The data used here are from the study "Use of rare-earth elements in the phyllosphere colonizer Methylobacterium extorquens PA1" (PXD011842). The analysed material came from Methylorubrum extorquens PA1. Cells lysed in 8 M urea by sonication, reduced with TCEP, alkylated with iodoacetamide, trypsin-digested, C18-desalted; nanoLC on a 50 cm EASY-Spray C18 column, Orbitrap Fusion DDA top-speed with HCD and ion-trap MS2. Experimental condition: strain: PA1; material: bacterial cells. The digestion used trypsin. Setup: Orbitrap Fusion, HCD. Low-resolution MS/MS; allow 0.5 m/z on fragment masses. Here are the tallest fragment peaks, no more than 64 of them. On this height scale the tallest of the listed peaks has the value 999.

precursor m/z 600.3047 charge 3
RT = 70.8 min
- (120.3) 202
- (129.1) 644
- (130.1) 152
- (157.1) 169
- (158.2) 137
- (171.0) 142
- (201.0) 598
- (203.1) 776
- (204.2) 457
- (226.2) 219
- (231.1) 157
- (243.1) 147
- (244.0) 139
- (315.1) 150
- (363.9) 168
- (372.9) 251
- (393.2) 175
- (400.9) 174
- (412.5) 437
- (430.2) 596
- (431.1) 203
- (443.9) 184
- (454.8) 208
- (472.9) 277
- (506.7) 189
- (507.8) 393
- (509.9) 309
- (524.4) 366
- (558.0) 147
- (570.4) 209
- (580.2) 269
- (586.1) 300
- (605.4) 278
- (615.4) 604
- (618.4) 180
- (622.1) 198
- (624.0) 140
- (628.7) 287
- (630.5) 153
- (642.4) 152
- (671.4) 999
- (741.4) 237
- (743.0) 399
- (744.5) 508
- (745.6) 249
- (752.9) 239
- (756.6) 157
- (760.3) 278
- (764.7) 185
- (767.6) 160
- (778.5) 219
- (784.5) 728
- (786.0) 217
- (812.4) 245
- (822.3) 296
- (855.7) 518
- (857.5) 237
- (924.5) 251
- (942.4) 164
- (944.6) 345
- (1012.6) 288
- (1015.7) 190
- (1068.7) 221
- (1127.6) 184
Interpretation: [Carbamyl]-IDHDFIASLEGKPEGK
P(correct): 0.75
Other possibilities: none in contention
Precursor neutral mass: 1797.892 Da
Assignments:
- (120.3) 202 <imm F>
- (129.1) 644 <a1 or y1-H2O>
- (130.1) 152 <?>
- (157.1) 169 <b1>
- (158.2) 137 <?>
- (171.0) 142 <?>
- (201.0) 598 <?>
- (203.1) 776 <?>
- (204.2) 457 <?>
- (226.2) 219 <?>
- (231.1) 157 <?>
- (243.1) 147 <?>
- (244.0) 139 <?>
- (315.1) 150 <?>
- (363.9) 168 <?>
- (372.9) 251 <y7^2>
- (393.2) 175 <?>
- (400.9) 174 <?>
- (412.5) 437 <?>
- (430.2) 596 <y4>
- (431.1) 203 <y4 isotope>
- (443.9) 184 <?>
- (454.8) 208 <?>
- (472.9) 277 <y9^2>
- (506.7) 189 <?>
- (507.8) 393 <?>
- (509.9) 309 <?>
- (524.4) 366 <b4>
- (558.0) 147 <?>
- (570.4) 209 <?>
- (580.2) 269 <?>
- (586.1) 300 <?>
- (605.4) 278 <?>
- (615.4) 604 <y6>
- (618.4) 180 <?>
- (622.1) 198 <?>
- (624.0) 140 <?>
- (628.7) 287 <?>
- (630.5) 153 <?>
- (642.4) 152 <?>
- (671.4) 999 <b5>
- (741.4) 237 <?>
- (743.0) 399 <?>
- (744.5) 508 <y7>
- (745.6) 249 <y7 isotope>
- (752.9) 239 <?>
- (756.6) 157 <?>
- (760.3) 278 <?>
- (764.7) 185 <y14^2>
- (767.6) 160 <?>
- (778.5) 219 <?>
- (784.5) 728 <b6>
- (786.0) 217 <?>
- (812.4) 245 <?>
- (822.3) 296 <y15^2>
- (855.7) 518 <b7>
- (857.5) 237 <y8>
- (924.5) 251 <b8-H2O>
- (942.4) 164 <b8>
- (944.6) 345 <y9>
- (1012.6) 288 <?>
- (1015.7) 190 <y10>
- (1068.7) 221 <?>
- (1127.6) 184 <?>